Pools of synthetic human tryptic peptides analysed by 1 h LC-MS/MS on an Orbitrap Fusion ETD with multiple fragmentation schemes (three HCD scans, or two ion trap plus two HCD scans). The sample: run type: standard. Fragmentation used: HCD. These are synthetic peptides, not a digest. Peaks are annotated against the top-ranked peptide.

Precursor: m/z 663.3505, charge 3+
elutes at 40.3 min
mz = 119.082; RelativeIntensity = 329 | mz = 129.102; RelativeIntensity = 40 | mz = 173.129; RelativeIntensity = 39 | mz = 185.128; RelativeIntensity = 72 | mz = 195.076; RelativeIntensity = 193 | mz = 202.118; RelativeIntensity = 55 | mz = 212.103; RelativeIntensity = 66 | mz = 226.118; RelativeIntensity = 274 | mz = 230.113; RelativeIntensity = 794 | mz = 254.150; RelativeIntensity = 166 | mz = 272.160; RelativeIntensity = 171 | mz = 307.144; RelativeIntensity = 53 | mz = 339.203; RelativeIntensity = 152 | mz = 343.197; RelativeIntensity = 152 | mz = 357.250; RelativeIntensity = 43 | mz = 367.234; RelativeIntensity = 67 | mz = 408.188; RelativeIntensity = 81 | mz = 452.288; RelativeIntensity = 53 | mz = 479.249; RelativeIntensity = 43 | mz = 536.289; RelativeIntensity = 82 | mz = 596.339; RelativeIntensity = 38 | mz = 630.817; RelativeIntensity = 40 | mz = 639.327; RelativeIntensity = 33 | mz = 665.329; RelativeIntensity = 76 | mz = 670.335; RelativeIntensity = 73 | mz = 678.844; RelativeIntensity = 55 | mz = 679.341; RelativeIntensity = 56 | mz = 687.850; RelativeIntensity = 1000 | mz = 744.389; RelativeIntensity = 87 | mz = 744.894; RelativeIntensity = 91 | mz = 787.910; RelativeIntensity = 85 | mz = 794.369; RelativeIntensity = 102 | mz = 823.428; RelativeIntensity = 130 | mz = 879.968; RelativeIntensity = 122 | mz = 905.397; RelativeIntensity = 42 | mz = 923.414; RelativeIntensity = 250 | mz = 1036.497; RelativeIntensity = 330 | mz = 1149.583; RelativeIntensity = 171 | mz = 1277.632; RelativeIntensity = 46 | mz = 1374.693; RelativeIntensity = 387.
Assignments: 129.10 is y1-H2O, 185.13 is int LA, 202.12 is a2, 212.10 is b2-H2O, 226.12 is int PQ, 230.11 is b2, 254.15 is int LAS-H2O, 272.16 is int LAS, 307.14 is y2, 339.20 is int LPQ, 343.20 is b3, 408.19 is y3, 452.29 is int LPQI, 536.29 is y4, 596.34 is b6-H2O, 639.33 is y10++, 665.33 is y5, 678.84 is y11-H2O++, 679.34 is y11-NH3++, 687.85 is y11++, 744.39 is y12++, 744.89 is y12++ isotope, 787.91 is y13++, 794.37 is y6, 823.43 is y14++, 879.97 is y15++, 905.40 is y7-H2O, 923.41 is y7, 1036.50 is y8, 1149.58 is y9, 1277.63 is y10, 1374.69 is y11
Peptide matches:
1. TQLASLPQIIEEEKTC[+57.0215]K [0.99]
Modifications: carbamidomethylation on C16
Molecular formula: C85H146N22O30S
Backbone bonds with an ion: 14 of 16
Precursor neutral mass: 1987.030 Da
Order not shown by the fragments: T1-Q2, C16-K17